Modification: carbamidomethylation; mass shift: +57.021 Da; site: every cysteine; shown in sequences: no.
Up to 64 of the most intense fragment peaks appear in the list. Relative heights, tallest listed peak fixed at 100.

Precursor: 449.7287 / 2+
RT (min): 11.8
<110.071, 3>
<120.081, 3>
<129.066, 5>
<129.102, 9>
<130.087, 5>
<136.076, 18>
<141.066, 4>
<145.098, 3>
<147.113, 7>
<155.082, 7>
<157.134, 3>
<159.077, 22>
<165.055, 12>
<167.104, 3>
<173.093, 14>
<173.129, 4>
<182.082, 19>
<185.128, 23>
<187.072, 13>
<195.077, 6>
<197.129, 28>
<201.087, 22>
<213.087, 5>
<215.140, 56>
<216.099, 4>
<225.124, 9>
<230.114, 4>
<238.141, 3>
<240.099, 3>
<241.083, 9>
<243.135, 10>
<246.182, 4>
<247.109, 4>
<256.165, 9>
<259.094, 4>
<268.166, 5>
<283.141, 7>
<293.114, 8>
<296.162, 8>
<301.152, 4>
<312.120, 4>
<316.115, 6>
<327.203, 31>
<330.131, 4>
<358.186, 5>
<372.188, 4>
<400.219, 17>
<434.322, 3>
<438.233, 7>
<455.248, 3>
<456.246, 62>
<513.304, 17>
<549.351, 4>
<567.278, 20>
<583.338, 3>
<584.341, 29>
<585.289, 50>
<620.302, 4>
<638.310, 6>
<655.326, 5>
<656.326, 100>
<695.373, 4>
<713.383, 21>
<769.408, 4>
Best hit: ELAEEAAR[Label:13C(6)15N(4)] (confidence 99%)
PTMs: a heavy SILAC label on R8; Precursor mass error: -0.3 ppm; Cleavages seen: 7 of 7; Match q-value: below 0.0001; Organism: Homo sapiens; Order not shown by the fragments: none
Peak annotations: 185.13 = y1, 256.17 = y2, 327.20 = y3, 456.25 = y4, 585.29 = y5, 656.33 = y6, 769.41 = y7, 243.14 = b2, 438.23 = y4-H2O, 567.28 = y5-H2O, 638.31 = y6-H2O, 225.12 = b2-H2O, 296.16 = b3-H2O, 215.14 = a2, 173.09 = int. AE-CO, 201.09 = int. AE, 241.08 = int. EE-H2O, 259.09 = int. EE, 312.12 = int. AEE-H2O, 330.13 = int. AEE

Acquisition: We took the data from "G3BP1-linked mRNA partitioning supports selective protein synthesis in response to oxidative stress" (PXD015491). This one is from Homo sapiens. Digestion protease: trypsin. The instrument was Orbitrap Fusion Lumos, and the fragmentation method was HCD.